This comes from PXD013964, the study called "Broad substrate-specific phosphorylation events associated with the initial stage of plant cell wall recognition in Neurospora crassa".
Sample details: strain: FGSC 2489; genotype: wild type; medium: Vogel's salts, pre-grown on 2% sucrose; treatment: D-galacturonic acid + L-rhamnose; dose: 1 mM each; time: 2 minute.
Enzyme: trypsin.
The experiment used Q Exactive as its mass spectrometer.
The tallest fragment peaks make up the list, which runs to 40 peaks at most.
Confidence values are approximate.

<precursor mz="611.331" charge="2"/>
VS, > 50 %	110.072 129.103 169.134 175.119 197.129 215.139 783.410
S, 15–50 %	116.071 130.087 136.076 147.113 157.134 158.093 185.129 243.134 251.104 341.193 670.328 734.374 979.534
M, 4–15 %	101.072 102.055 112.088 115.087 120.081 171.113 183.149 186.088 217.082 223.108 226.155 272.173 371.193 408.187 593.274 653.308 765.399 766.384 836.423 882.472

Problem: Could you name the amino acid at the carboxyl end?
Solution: Lysine, written K.

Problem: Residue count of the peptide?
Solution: Residue count: 12.

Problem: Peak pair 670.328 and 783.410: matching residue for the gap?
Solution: Spacing 113.082 -> leucine or isoleucine (L/I), residue mass 113.084.

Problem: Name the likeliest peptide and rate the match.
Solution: ELPVLGTGNHGK
Reliability: almost certain

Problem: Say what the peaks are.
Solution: 102.06 a1 | 110.07 immonium H | 129.10 y1-H2O | 130.09 y1-NH3 | 147.11 y1 | 215.14 a2 | 243.13 b2 | 341.19 y3 | 670.33 y7 | 765.40 y8-H2O | 766.38 y8-NH3 | 783.41 y8 | 882.47 y9 | 979.53 y10